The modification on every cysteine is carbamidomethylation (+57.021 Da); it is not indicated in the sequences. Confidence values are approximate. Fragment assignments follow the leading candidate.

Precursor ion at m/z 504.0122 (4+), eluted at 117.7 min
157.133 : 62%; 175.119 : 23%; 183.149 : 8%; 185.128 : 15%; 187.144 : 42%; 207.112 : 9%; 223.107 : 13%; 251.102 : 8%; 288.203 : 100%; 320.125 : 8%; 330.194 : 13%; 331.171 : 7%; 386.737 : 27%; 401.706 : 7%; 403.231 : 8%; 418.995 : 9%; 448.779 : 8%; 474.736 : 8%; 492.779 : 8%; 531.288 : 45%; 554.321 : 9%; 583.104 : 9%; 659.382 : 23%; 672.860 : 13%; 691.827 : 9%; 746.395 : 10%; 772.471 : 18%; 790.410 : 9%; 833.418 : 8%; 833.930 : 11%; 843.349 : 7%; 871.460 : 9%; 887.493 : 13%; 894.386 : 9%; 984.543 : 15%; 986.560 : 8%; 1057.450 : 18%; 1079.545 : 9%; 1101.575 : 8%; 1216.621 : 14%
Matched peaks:
m/z 175.119: y1 +R
m/z 288.203: y2 +L
m/z 403.231: y3 +D
m/z 531.288: y4 +Q
m/z 659.382: y5 +K
m/z 330.194: y5^2
m/z 772.471: y6 +L
m/z 386.737: y6^2
m/z 887.493: y7 +D
m/z 986.560: y8 +V
m/z 1101.575: y9 +D
m/z 1216.621: y10 +D
m/z 672.860: y11^2 +K
m/z 746.395: y12^2 +F
m/z 833.418: y14^2 +SS
m/z 185.128: b2 +AI
m/z 157.133: a2
m/z 223.107: internal-YS-CO
m/z 251.102: internal-YS
Ranked matches:
1) AIYSSFKDDVDLKQDLR - firm, 99%
Error: -0.9 ppm | Bonds covered: 14 of 16 | Source protein: Kin of IRRE-like protein 1 (Kirrel1, Q80W68) | Residues: 602-618 | Taxon: Mus musculus | Measured neutral mass: 2012.020 Da | Order taken from the database: A1-I2

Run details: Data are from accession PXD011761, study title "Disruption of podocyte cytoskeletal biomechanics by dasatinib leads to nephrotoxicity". Sample organism: Mus musculus. The study asks how the kinase inhibitor dasatinib injures kidney podocytes and causes glomerular toxicity. Differentiated, conditionally immortalized mouse podocytes were treated for 1 h with 2 µM dasatinib or DMSO vehicle (3 replicates each). Tyrosine-phosphorylated proteins were enriched and quantified by label-free spectral counting. Proteolysis: trypsin. Measured on Q Exactive.